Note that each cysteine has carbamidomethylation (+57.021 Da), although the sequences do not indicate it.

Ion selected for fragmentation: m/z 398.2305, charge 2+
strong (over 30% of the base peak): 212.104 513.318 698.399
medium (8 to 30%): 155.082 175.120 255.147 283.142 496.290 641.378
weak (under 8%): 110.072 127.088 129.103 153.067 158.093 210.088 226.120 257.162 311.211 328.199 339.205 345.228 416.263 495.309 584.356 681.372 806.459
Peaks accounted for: 175.12 = y1 +R, 345.23 = y3 +GL, 416.26 = y4 +A, 513.32 = y5 +P, 257.16 = y5(2+), 584.36 = y6 +A, 641.38 = y7 +G, 698.40 = y8 +G, 155.08 = b2 +PG, 212.10 = b3 +G, 283.14 = b4 +A, 158.09 = y1-NH3, 328.20 = y3-NH3, 496.29 = y5-NH3, 681.37 = y8-NH3, 127.09 = a2, 255.15 = a4, 226.12 = int(GAP), 339.21 = int(PAGL)
Possible peptides:
  PGGAPAGLR [0.99]
Chemical formula: C34H58N12O10
Precursor error: +8.2 ppm
Share of listed intensity explained: 96%
Bond coverage: 7 of 8
Protein: Dihydropyrimidinase (DPYS, Q14117)
Taxon: Homo sapiens

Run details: The sample is from Homo sapiens. Fragmentation: HCD.